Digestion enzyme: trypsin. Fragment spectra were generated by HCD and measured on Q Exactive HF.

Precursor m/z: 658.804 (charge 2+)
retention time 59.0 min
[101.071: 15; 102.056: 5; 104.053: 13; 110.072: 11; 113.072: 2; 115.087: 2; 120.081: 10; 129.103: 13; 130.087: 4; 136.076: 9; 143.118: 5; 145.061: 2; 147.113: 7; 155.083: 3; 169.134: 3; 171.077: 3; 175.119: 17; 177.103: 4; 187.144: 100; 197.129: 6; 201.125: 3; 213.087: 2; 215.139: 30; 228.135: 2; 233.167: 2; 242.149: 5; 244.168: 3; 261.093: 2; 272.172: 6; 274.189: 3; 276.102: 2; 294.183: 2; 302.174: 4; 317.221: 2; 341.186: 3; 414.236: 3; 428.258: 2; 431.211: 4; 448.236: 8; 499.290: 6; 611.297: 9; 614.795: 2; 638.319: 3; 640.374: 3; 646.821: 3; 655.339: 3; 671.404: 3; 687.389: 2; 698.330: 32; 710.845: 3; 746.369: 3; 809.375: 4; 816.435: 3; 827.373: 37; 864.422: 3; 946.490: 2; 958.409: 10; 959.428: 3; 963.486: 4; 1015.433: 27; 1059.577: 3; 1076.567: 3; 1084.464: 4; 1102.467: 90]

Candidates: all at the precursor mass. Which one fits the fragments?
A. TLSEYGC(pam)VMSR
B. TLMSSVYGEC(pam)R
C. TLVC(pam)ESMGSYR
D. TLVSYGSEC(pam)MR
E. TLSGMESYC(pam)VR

Best fit: E

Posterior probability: 90%
Fragment matches: immonium E (102.056); immonium M (104.053); immonium Y (136.076); internal-SG (145.061); y1 (175.119); a2 (187.144); b2-H2O (197.129); internal-LS (201.125); b2 (215.139); internal-ME (261.093); y2 (274.189); internal-SGM (276.102); b3 (302.174); b4-H2O (341.186); y3-NH3 (431.211); y3 (448.236); y4 (611.297); y5 (698.330); y6 (827.373); y7 (958.409); y8 (1015.433); y9-H2O (1084.464); y9 (1102.467)